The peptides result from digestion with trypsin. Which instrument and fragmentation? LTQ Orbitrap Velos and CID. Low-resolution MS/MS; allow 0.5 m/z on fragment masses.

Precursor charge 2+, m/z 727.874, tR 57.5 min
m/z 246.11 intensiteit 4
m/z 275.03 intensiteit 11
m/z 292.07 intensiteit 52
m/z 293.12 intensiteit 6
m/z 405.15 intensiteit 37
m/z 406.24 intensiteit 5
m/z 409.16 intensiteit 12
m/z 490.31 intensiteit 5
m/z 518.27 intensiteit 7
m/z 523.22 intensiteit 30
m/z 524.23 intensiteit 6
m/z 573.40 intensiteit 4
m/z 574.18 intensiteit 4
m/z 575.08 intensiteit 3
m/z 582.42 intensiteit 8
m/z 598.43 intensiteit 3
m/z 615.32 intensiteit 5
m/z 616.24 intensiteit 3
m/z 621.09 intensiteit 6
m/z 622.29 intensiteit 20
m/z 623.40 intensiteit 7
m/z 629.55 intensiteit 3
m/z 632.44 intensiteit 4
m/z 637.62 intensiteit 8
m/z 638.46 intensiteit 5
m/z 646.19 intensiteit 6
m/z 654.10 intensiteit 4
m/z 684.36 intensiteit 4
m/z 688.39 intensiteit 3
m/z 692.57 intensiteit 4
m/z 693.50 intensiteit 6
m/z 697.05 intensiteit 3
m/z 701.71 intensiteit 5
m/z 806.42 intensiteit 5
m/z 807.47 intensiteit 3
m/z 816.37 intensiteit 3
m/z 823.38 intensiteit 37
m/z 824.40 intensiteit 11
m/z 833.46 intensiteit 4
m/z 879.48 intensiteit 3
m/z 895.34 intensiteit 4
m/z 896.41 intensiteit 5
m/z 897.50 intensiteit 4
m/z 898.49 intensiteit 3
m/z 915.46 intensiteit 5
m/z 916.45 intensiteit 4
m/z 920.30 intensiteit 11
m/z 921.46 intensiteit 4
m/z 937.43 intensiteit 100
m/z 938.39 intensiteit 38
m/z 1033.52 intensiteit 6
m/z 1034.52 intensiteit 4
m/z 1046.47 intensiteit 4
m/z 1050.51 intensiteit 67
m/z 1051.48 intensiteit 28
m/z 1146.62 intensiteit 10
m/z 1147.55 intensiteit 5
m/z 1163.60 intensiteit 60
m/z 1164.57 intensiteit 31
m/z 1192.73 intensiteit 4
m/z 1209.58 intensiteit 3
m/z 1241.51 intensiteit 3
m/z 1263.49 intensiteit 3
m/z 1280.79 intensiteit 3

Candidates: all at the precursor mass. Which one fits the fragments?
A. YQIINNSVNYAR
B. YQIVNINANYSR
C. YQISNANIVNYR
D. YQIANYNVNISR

The answer is YQIINNSVNYAR, option A. The number of matched b and y ions is 18 for A, 8 for B, 7 for C and 8 for D.

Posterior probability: 99%
Peaks accounted for: y8 = 937.43; y9 = 1050.51; y10 = 1163.60; b2 = 292.07; y8 isotope = 938.39; y7 = 823.38; b3 = 405.15; y10 isotope = 1164.57; y4 = 523.22; y9 isotope = 1051.48; y5 = 622.29; y3 = 409.16; y7 isotope = 824.40; b2-NH3 = 275.03; y8-NH3 = 920.30; y10-NH3 = 1146.62; y10++ = 582.42; y5 isotope = 623.40; b4 = 518.27; y4 isotope = 524.23; y9-NH3 = 1033.52; b3 isotope = 406.24; b8-NH3 = 915.46; y10-NH3 isotope = 1147.55; y7-NH3 = 806.42; b5-NH3 = 615.32; a4 = 490.31; b5 = 632.44; y2 = 246.11; y9-NH3 isotope = 1034.52; y8-NH3 isotope = 921.46; b9 = 1046.47; b7 = 833.46; b8-NH3 isotope = 916.45; b10 = 1209.58; b7-NH3 = 816.37; b11-NH3 = 1263.49; y7-NH3 isotope = 807.47